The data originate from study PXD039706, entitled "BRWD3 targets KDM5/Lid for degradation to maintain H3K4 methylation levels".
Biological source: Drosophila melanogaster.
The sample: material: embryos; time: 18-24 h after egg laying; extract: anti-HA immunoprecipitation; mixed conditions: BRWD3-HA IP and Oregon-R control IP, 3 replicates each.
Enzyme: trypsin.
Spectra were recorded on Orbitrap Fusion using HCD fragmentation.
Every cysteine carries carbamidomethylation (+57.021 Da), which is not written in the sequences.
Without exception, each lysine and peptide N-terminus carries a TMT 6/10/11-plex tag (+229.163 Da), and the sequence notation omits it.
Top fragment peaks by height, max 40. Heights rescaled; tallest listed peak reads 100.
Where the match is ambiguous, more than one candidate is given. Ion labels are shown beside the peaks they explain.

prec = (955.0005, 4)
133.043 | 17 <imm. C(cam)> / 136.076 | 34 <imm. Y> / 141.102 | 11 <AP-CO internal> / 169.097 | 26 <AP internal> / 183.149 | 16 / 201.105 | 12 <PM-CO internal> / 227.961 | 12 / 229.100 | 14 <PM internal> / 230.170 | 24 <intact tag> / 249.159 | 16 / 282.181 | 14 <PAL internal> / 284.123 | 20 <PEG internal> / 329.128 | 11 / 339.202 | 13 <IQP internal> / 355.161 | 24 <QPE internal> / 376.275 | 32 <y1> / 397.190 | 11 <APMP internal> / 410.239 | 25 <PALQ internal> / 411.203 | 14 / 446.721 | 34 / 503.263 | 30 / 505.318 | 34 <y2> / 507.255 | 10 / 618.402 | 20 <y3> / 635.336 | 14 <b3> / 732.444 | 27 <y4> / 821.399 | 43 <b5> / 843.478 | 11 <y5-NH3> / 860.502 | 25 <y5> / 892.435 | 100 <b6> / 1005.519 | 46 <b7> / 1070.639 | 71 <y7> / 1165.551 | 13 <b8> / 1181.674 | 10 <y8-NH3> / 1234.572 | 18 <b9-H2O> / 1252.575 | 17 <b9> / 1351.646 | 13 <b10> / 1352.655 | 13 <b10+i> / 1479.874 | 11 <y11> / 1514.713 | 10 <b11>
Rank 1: NQYGEAICSVYIQPEGAPMPALQPIQNLEK
Estimated confidence: 99%
Calculated mass: 3815.9632 Da; Share of listed intensity explained: 84%; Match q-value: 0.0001; Order not shown by the fragments: N1-Y3, G4-E5, I12-M19, P20-Q23, P24-I25